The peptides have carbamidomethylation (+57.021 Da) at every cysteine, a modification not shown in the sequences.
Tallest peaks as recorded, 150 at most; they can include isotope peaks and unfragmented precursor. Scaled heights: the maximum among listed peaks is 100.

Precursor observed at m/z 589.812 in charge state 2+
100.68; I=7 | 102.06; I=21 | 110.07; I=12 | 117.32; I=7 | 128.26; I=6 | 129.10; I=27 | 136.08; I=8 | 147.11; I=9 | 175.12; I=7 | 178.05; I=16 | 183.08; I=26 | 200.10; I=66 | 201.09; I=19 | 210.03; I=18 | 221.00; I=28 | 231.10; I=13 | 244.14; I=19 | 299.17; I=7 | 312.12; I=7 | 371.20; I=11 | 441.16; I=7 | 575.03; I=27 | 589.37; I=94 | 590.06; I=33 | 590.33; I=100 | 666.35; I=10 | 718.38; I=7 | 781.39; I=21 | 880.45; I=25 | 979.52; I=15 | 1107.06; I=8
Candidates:
1) AQVVDAYREK (near certain)
Modified residues: none; Monoisotopic mass: 1177.6091 Da; Bond coverage: 5 of 9; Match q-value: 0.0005; Neutral mass: 1177.609 Da; Order not shown by the fragments: A1-Q2, A6-E9
Identified fragments: b2 = 200.10 | y1-H2O = 129.10 | b2-NH3 = 183.08 | y7 = 880.45 | y6 = 781.39 | imm E = 102.06 | y8 = 979.52 | y5 = 666.35 | y1 = 147.11 | imm Y = 136.08 | b3 = 299.17

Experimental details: Peptides were produced with trypsin as the protease. Spectrometer: Orbitrap Fusion. Fragments with a clear isotope pattern were recalculated as singly charged ions.